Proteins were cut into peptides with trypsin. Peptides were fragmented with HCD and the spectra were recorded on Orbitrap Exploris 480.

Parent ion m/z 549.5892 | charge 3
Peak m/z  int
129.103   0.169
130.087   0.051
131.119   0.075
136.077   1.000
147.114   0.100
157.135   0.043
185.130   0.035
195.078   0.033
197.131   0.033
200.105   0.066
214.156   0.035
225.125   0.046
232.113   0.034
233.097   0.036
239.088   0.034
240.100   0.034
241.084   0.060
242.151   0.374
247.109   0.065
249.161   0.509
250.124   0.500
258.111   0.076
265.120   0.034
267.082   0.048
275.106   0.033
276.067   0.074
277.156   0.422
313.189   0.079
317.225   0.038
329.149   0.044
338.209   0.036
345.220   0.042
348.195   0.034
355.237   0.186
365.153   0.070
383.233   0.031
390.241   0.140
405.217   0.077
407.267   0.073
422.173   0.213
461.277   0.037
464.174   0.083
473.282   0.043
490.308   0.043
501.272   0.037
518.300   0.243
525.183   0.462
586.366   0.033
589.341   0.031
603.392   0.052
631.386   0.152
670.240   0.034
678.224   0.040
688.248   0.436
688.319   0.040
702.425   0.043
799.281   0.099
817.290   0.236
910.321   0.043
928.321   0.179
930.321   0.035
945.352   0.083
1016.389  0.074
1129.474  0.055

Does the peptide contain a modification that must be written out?
No modifications to list.

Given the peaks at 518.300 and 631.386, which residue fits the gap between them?
Spacing 113.086 -> leucine or isoleucine (L/I), residue mass 113.084.

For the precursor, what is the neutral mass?
In daltons, 1645.746, from (m/z − 1.00728) × 3.

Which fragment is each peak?
147.114 → y1
250.124 → y2
365.153 → y3
422.173 → y4
525.183 → y5
688.248 → y6
817.290 → y7
945.352 → y8
1016.389 → y9
1129.474 → y10
277.156 → b2
390.241 → b3
518.300 → b4
631.386 → b5
702.425 → b6
129.103 → y1-H2O
130.087 → y1-NH3
232.113 → y2-H2O
233.097 → y2-NH3
670.240 → y6-H2O
799.281 → y7-H2O
928.321 → y8-NH3
464.174 → y8-H2O++
501.272 → b4-NH3
249.161 → a2
490.308 → a4
603.392 → a5
157.135 → internal LA-CO
185.130 → internal LA
200.105 → internal AQ
214.156 → internal LQ-CO
239.088 → internal YC-CO
240.100 → internal QE-H2O
242.151 → internal LQ
258.111 → internal QE
267.082 → internal YC
276.067 → internal CGD
313.189 → internal QLA
329.149 → internal AQE
355.237 → internal ILQ
136.077 → imm Y

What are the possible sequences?
YILQLAQEYCGDCK
P(correct): 99%